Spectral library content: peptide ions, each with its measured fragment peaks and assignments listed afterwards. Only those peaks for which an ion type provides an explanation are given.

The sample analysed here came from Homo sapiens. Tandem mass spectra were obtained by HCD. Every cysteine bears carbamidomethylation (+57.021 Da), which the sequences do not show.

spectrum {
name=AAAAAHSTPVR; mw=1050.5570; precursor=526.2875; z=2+
m/z, relative abundance, Annotation
143.082, 524, b2
158.092, 54, y1-NH3
175.119, 505, y1
181.109, 44, internal AH-CO
186.124, 35, a3
197.129, 34, internal PV
209.104, 125, internal AH
214.119, 703, b3
225.099, 65, internal HS
257.161, 182, y2-NH3
280.141, 77, internal AAH
285.156, 361, b4
328.198, 45, a5
339.689, 161, y6-H2O²⁺
348.693, 527, y6²⁺
351.178, 85, internal AAAH
354.214, 169, y3-NH3
356.193, 89, b5
371.241, 187, y3
375.206, 63, y7-H2O²⁺
384.211, 112, y7²⁺
410.725, 65, y8-H2O²⁺
419.730, 150, y8²⁺
455.248, 145, y9²⁺
465.256, 81, a6
472.288, 258, y4
490.768, 89, y10²⁺
493.252, 67, b6
517.286, 57, prec-H2O²⁺
541.310, 39, y5-H2O
559.320, 999, y5
562.276, 37, b7-H2O
580.284, 36, b7
663.321, 44, b8-H2O
678.370, 36, y6-H2O
696.379, 828, y6
749.408, 33, y7-H2O
750.391, 41, y7-NH3
767.417, 643, y7
838.454, 364, y8
909.492, 277, y9
}
Conf.: secure, 99%

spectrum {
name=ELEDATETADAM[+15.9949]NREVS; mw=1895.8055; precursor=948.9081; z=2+
m/z, relative abundance, Annotation
187.070, 116, internal DA
213.086, 97, internal TE-H2O
215.138, 999, a2
225.122, 383, b2-H2O
227.065, 151, internal ED-H2O
231.096, 127, internal TE
243.133, 385, b2
245.076, 470, internal ED
270.107, 162, internal DAT-H2O
284.123, 98, internal ATE-H2O
288.118, 152, internal DAT
298.102, 143, internal EDA-H2O
302.133, 71, internal ATE
316.112, 248, internal EDA
354.165, 294, b3-H2O
358.160, 172, internal LED
372.176, 198, b3
417.163, 131, internal EDAT
429.196, 93, internal LEDA
469.190, 539, b4-H2O
487.201, 166, b4
490.259, 121, y4
530.244, 129, a5
540.228, 176, b5-H2O
558.238, 164, b5
587.275, 63, y5-NH3
604.303, 285, y5
641.274, 252, b6-H2O
687.341, 112, y6-CH4SO
751.337, 179, y6
758.376, 551, y7-CH4SO
770.321, 79, b7-H2O
804.370, 66, y7-H2O
822.374, 565, y7
873.401, 416, y8-CH4SO
937.400, 526, y8
944.439, 412, y9-CH4SO
1008.437, 614, y9
1045.485, 793, y10-CH4SO
1091.482, 93, y10-H2O
1109.484, 799, y10
1174.529, 548, y11-CH4SO
1220.519, 183, y11-H2O
1238.526, 607, y11
1275.577, 814, y12-CH4SO
1321.562, 130, y12-H2O
1339.573, 677, y12
1346.612, 318, y13-CH4SO
1410.609, 234, y13
1461.640, 320, y14-CH4SO
1525.636, 298, y14
1590.690, 164, y15-CH4SO
1636.664, 65, y15-H2O
}
Conf.: secure, 99%

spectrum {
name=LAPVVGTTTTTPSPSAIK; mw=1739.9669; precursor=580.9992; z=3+
m/z, relative abundance, Annotation
129.103, 55, y1-H2O
130.087, 59, y1-NH3
147.113, 77, y1
157.098, 102, internal VG
157.134, 207, a2
167.082, 141, internal PS-H2O
169.097, 11, internal AP
169.134, 541, internal PV-CO
175.107, 15, internal TT-CO
185.093, 236, internal PS
185.129, 148, b2
197.130, 418, internal PV
203.104, 19, internal TT
238.120, 63, internal PSA-H2O
240.136, 25, internal VGT-H2O
256.130, 92, internal PSA
258.146, 15, internal VGT
260.199, 26, y2
268.131, 20, internal TPS-H2O
268.167, 16, internal APV
282.149, 11, internal PSP
282.182, 19, b3
286.141, 32, internal TPS
296.199, 81, internal PVV
331.238, 30, y3
343.162, 52, internal SPSA
350.207, 31, y7²⁺
353.220, 50, internal PVVG
369.216, 60, internal PSAI
381.253, 19, b4
440.217, 75, internal PSPSA
454.272, 20, internal PVVGT
480.322, 18, b5
497.311, 16, y5-H2O
515.323, 404, y5
553.297, 91, internal PSPSAI
584.347, 16, y6-H2O
602.351, 130, y6
681.400, 85, y7-H2O
699.408, 999, y7
721.395, 128, y15-H2O²⁺
800.455, 85, y8
822.466, 16, b9-H2O
901.498, 31, y9
1261.653, 25, y13
}
Conf.: secure, 99%